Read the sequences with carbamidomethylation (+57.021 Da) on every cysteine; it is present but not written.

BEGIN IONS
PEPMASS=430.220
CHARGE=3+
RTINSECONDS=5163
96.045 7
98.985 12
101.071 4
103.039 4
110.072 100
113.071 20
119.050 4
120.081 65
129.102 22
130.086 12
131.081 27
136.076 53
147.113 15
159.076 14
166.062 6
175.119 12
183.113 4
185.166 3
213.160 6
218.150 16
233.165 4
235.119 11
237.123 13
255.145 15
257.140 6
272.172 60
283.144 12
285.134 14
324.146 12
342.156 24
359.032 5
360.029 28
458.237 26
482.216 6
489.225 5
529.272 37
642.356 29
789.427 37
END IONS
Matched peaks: H immonium at 110.072; F immonium at 120.081; y2 at 272.172; y7 at 789.427; y5 at 529.272; y6 at 642.356; a2 at 131.081; y4 at 458.237; int. GFH at 342.156; y2-NH3 at 255.145; b2 at 159.076; int. FH at 285.134; y1 at 175.119; b6^2 at 324.146; b5-H2O at 482.216; int. FH-CO at 257.140; int. GFHF at 489.225
Interpretation: GTGFHFLAGEPR
Estimated probability: 0.99
Modified residues: none
Theoretical neutral mass: 1287.6360 Da
Backbone bonds with an ion: 7 of 11
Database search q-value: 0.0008

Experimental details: The digesting enzyme was trypsin. Tandem mass spectra were obtained on Q Exactive Plus.